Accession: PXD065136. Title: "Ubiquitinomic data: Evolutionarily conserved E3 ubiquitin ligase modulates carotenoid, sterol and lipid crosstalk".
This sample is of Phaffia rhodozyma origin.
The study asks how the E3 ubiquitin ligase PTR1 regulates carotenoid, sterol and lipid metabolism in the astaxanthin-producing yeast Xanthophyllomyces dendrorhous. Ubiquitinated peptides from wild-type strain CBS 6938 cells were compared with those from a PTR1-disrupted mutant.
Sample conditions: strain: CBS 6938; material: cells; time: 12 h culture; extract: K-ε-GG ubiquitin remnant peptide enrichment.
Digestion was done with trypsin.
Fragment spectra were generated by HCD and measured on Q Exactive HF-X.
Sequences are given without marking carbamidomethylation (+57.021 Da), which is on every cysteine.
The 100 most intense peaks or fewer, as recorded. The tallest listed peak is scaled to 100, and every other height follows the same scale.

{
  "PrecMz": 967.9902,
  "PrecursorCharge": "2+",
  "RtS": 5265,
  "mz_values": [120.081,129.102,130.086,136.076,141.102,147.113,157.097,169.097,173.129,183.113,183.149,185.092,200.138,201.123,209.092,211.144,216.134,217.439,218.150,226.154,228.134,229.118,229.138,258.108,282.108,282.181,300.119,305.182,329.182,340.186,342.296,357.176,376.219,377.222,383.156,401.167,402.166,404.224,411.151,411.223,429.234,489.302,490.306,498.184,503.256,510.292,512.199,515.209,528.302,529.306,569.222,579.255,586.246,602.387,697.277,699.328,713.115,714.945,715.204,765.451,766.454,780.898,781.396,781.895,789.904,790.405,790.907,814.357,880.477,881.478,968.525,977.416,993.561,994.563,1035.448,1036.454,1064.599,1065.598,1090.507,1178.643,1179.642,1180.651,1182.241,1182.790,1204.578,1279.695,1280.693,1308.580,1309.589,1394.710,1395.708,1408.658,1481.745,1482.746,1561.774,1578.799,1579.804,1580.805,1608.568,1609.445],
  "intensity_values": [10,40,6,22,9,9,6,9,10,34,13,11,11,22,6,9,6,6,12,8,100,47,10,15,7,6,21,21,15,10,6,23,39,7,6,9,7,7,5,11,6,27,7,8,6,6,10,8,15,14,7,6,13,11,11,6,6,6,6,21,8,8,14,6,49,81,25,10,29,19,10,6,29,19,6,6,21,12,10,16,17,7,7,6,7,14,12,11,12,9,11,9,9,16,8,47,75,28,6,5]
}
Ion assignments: 228.134 -> b3, 790.405 -> y15²⁺ 13C, 1579.804 -> y15 13C, 789.904 -> y15²⁺, 229.118 -> internal VE, 1578.799 -> y15, 129.102 -> y1-H2O, 376.219 -> y4, 880.477 -> y8, 993.561 -> y9, 1580.805 -> y15 13C2, 489.302 -> y5, 790.907 -> y15²⁺ 13C2, 357.176 -> b4, 136.076 -> imm. Y, 201.123 -> y2-NH3, 1064.599 -> y10, 300.119 -> internal PSD, 305.182 -> y3, 765.451 -> y7, 881.478 -> y8 13C, 994.563 -> y9 13C, 1179.642 -> y11 13C, 1178.643 -> y11, 329.182 -> a4, 1279.695 -> y12, 781.396 -> y15-NH3²⁺, 586.246 -> internal PSDTNA, 1065.598 -> y10 13C, 1280.693 -> y12 13C, 218.150 -> y2, 602.387 -> y6, 185.092 -> internal PS, 200.138 -> a3, 1395.708 -> y13 13C, 229.138 -> b3 13C, 1481.745 -> y14, 401.167 -> internal PSDT, 1394.710 -> y13, 147.113 -> y1, 766.454 -> y7 13C, 780.898 -> y15-H2O²⁺, 515.209 -> internal PSDTN, 1561.774 -> y15-NH3, 282.108 -> internal PSD-H2O, 490.306 -> y5 13C, 377.222 -> y4 13C, 1180.651 -> y11 13C2, 781.895 -> y15-NH3²⁺ 13C, 157.097 -> internal PS-CO, 130.086 -> y1-NH3
Best candidate: GAVEPSDTNALDYIIASAK
Probability correct: 99%
PTMs: none | Molecular formula: C84H135N21O31 | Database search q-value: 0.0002 | Stretches of unproven order: G1-V3